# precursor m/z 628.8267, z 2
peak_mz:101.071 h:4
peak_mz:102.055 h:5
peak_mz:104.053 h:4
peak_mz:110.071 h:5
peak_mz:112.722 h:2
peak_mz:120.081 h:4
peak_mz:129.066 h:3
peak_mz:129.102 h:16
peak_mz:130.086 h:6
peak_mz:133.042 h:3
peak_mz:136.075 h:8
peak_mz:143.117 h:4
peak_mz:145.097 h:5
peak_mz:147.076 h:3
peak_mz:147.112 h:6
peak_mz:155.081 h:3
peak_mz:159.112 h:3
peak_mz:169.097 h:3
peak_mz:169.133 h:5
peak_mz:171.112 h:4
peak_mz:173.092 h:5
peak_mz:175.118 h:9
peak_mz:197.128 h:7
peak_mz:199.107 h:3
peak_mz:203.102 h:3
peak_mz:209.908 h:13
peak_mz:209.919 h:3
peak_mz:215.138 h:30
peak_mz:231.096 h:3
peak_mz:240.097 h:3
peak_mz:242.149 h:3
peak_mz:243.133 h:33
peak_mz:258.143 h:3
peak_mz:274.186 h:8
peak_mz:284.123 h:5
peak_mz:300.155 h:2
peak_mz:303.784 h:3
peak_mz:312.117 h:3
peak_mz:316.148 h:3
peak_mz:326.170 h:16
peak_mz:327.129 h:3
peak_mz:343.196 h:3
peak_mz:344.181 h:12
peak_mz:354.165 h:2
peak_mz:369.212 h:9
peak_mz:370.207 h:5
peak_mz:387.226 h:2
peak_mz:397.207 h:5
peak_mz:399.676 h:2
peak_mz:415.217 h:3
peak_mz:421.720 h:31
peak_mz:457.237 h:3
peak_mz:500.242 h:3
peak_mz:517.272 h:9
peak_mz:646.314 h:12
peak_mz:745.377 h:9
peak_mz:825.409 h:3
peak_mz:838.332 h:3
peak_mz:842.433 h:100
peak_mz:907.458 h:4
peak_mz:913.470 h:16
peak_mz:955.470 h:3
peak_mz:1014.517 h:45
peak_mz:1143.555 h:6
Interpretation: IETAPVENEVR, probability 0.99
Calculated mass: 1255.6408 Da | Intensity explained: 73% | Residues whose order the peaks leave open: N8-E9
Annotation: 102.055 Imm-E | 145.097 int TA-CO | 155.081 int TA-H2O | 169.097 int AP | 169.133 int PV-CO | 173.092 int TA | 175.118 y1 | 197.128 int PV | 203.102 int ET-CO | 215.138 a2 | 231.096 int ET | 243.133 b2 | 274.186 y2 | 326.170 b3-H2O | 344.181 b3 | 369.212 int TAPV | 397.207 b4-H2O | 415.217 b4 | 421.720 y7++ | 457.237 y8++ | 500.242 y4-NH3 | 517.272 y4 | 646.314 y5 | 745.377 y6 | 825.409 y7-NH3 | 842.433 y7 | 913.470 y8 | 1014.517 y9 | 1143.555 y10

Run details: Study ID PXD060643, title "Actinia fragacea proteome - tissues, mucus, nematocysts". Organism(s): Actinia fragacea. Experimental condition: extract: SDT buffer protein extract, trypsin digest. Proteolysis: trypsin. Precursors were fragmented using HCD; instrument: Q Exactive HF.